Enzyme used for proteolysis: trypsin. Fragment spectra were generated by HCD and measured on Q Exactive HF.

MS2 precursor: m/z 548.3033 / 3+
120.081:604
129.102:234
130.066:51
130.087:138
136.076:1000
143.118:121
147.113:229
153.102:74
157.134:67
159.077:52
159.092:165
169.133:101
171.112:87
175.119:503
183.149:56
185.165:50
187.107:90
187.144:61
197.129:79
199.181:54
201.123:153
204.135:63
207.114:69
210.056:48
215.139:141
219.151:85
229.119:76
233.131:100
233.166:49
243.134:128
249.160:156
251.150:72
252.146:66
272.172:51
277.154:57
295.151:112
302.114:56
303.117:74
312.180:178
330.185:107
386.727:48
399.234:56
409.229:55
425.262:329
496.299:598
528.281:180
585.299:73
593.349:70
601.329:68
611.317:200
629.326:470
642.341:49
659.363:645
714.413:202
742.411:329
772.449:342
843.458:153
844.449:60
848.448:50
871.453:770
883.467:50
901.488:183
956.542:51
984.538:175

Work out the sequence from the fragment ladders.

The 3+ precursor ion, m/z 548.3033, has neutral mass 1641.888 Da.

y ladder as read from the C-terminus, with water plus a proton (19.018) as the base:
y1 175.119: +156.101 = R
y2 312.180: +137.061 = H
y3 425.262: +113.082 = L/I
y4 496.299: +71.037 = A
y5 659.363: +163.064 = Y
y6 772.449: +113.086 = L/I
y7 901.488: +129.039 = E
The gap from the last y ion to the whole peptide (MH+) is 741.41, which corresponds to a gap, left open

b fragments, read from the N-terminus, starting with one proton (1.007):
b 399.234: +398.227 = a gap, left open
b 528.281: +129.047 = E
b 629.326: +101.045 = T
b 742.411: +113.085 = L/I
b 871.453: +129.042 = E
b 984.538: +113.085 = L/I

Putting the steps together: [398.227 Da]ETLELYALHR. This is not a full sequence. L stands for leucine or isoleucine, which have the same mass.

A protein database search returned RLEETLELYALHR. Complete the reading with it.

398.227: RLE, 398.228 by calculation
Its calculated mass is 1641.884 Da, and the precursor gives 1641.888.

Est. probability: 0.99
Assigned peaks:
mz,ion
136.076,immonium Y
175.119,y1+
187.144,int. TL-CO
197.129,int. TL-H2O
215.139,int. TL
243.134,int. LE
249.160,int. LY-CO
251.150,int. LH
277.154,int. LY
295.151,y2-NH3+
312.180,y2+
330.185,y5++
386.727,y6++
399.234,b3+
425.262,y3+
496.299,y4+
528.281,b4+
601.329,a5+
611.317,b5-H2O+
629.326,b5+
642.341,y5-NH3+
659.363,y5+
714.413,a6+
742.411,b6+
772.449,y6+
843.458,a7+
871.453,b7+
901.488,y7+
956.542,a8+
984.538,b8+